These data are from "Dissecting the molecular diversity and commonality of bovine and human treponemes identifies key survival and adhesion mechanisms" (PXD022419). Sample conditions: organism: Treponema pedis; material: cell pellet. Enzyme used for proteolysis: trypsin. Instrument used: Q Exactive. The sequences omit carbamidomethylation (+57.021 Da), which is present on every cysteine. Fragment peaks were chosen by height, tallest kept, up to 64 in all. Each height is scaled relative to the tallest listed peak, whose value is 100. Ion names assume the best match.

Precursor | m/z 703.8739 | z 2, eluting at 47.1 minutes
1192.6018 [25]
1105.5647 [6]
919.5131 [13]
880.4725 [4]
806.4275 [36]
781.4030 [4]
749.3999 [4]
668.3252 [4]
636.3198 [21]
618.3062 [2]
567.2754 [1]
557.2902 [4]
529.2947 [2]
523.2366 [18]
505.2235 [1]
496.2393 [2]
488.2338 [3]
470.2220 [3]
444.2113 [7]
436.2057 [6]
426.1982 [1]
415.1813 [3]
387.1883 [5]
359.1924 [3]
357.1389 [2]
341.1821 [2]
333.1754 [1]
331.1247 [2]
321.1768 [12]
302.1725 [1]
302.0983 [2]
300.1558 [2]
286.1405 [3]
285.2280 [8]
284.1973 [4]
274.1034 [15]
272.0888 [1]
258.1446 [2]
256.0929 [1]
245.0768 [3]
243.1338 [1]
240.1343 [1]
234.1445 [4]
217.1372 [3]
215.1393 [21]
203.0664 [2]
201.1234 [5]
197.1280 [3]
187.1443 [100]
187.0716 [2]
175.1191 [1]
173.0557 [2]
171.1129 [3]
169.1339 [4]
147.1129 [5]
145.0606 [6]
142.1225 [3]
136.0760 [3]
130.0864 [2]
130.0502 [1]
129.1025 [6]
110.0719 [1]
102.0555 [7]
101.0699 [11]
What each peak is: 102.0555 = imm E; 129.1025 = y_1-H2O; 130.0864 = y_1-NH3; 145.0606 = internal SG; 147.1129 = y_1; 187.0716 = internal GE; 187.1443 = a_2; 197.1280 = b_2-H2O; 201.1234 = internal LS; 203.0664 = internal SD; 215.1393 = b_2; 234.1445 = y_2; 240.1343 = internal LSG-H2O; 243.1338 = internal EI; 256.0929 = internal SGE-H2O; 258.1446 = internal LSG; 274.1034 = internal SGE; 284.1973 = internal IGI; 300.1558 = internal GEI; 302.1725 = b_3; 321.1768 = y_3; 341.1821 = b_4-H2O; 359.1924 = b_4; 387.1883 = internal LSGE; 436.2057 = y_4; 470.2220 = b_5-H2O; 488.2338 = b_5; 505.2235 = y_5-H2O; 523.2366 = y_5; 618.3062 = y_6-H2O; 636.3198 = y_6; 749.3999 = y_7; 806.4275 = y_8; 919.5131 = y_9; 1105.5647 = y_11; 1192.6018 = y_12
Candidate: TLSGEIGILSDSSK
ID confidence: 99%
PTMs: none; Theoretical neutral mass: 1405.7300 Da; Precursor error: +2.3 ppm; Explained intensity: 80%; Residues whose order the peaks leave open: T1-L2
Likely co-fragmented peptide: IGDEIVITAYGEK (2+, m/z 704.37): 171.1129 = b_2; 286.1405 = b_3; 333.1754 = y_3; 415.1813 = b_4; 496.2393 = y_4; 567.2754 = y_5; 668.3252 = y_6; 880.4725 = y_8